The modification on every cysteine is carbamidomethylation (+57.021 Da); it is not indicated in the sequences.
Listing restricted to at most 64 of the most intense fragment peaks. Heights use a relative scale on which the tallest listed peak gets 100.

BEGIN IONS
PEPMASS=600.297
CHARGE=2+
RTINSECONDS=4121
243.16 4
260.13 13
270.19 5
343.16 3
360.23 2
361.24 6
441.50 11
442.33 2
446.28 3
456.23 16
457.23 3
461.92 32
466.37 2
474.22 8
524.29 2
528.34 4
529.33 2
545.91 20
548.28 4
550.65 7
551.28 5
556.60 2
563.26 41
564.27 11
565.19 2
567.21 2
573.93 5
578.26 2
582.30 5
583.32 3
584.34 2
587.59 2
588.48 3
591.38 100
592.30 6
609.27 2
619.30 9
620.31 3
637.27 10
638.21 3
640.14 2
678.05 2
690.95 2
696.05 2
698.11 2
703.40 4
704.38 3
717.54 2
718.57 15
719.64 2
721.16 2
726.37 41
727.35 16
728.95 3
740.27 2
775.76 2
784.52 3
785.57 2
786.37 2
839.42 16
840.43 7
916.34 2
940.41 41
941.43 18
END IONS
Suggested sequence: VCTIYPSGFR, 99%
Formula: C54H82N14O15S | Calculated monoisotopic mass: 1198.5805 Da | Explained intensity: 71% | Bonds covered: 4 of 9 | Order taken from the database: V1-C2, P6-R10
Annotation:
y5 563.26
y6 726.37
y7 839.42
y8 940.41
b2 260.13
b4 474.22
b5 637.27
y8-H2O++ 461.92
b3-H2O 343.16
b4-H2O 456.23
b5-H2O 619.30
a4 446.28
a5 609.27
prec-H2O++ 591.38
y5 iso1 564.27
b5-H2O iso1 620.31
b5 iso1 638.21
y6 iso1 727.35
y7 iso1 840.43
y8 iso1 941.43

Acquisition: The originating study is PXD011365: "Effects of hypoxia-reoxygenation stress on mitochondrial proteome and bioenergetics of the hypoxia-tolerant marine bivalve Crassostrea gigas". This one is from Magallana gigas. The sample: material: gill mitochondria; extract: phosphoprotein-enriched mitochondrial proteins. Enzymatic digestion was performed using trypsin. For these spectra the fragmentation method was CID. The fragment scans are low resolution (about ±0.5 m/z).